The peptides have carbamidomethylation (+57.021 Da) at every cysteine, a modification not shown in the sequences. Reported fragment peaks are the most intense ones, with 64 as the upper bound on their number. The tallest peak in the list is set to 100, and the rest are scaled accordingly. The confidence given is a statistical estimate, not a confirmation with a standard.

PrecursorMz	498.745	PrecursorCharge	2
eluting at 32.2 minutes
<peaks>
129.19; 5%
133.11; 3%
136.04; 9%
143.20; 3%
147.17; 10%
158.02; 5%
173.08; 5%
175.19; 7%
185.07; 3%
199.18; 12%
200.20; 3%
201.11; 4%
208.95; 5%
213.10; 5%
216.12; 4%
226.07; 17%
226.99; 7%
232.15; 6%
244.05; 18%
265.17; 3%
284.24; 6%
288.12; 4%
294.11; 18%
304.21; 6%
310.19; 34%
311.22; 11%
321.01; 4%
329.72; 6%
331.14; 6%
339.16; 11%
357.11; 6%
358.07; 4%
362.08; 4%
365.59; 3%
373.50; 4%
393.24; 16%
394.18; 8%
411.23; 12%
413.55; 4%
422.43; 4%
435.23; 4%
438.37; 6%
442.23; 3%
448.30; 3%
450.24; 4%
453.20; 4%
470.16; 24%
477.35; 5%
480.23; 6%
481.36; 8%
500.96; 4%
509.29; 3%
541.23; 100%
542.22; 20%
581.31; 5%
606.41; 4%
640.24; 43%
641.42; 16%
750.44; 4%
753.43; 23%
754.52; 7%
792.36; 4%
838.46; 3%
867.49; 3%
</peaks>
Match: ENLVACYK
Certainty: very strong, 99%
PTMs: only the fixed ones
Monoisotopic mass: 995.4746 Da
Bonds covered: 7 of 7
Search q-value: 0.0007
Neutral mass: 995.475 Da
Stretches of unproven order: none
Fragment ions: 541.23 is y4; 640.24 is y5; 310.19 is y2; 470.16 is y3; 753.43 is y6; 542.22 is y4 iso1; 244.05 is b2; 226.07 is b2-H2O; 641.42 is y5 iso1; 339.16 is b3-H2O; 147.17 is y1; 136.04 is imm(Y); 754.52 is y6 iso1; 357.11 is b3; 129.19 is y1-H2O; 216.12 is a2; 453.20 is y3-NH3; 867.49 is y7; 509.29 is b5-H2O

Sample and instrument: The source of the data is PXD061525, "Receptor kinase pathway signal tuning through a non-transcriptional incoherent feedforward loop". Species of origin: Arabidopsis thaliana. The sample: treatment: CLE45 peptide; material: roots; dose: 20 nM; time: 3 h treatment; extract: anti-GFP immunoprecipitate, gel lane 15-250 kDa. The enzyme used for digestion was trypsin. The instrument used was Orbitrap Fusion. Fragment masses are of low resolution, good to about 0.5 m/z.